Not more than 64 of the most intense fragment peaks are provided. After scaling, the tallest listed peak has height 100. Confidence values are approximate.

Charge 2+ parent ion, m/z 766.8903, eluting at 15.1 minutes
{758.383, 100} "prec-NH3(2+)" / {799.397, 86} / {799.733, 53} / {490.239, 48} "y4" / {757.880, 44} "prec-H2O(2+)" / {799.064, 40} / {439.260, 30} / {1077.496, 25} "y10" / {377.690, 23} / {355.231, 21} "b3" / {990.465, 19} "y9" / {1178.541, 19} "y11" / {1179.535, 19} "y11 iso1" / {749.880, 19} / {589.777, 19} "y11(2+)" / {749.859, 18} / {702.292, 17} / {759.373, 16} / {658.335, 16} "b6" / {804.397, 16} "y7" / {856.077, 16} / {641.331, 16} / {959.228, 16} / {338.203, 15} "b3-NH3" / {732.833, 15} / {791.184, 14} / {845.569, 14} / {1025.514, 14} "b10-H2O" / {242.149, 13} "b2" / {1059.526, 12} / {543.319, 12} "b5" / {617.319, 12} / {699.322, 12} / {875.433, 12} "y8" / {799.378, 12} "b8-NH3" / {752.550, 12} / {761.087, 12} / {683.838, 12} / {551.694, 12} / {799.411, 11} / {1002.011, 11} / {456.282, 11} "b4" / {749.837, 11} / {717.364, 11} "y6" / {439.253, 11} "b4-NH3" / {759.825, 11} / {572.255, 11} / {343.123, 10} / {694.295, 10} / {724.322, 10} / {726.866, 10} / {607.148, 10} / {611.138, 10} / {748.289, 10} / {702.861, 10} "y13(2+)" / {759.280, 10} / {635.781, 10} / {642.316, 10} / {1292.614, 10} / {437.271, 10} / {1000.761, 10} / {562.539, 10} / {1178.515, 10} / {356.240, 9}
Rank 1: QLITSDASNIRNSN (0.99)
Mass error: +4.6 ppm
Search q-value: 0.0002

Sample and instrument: Sampled organism(s): Mus musculus. The sample: material: pancreas; extract: endogenous peptide extract. No protease digestion was performed before the peptides were measured. Mass spectrometer used: timsTOF HT.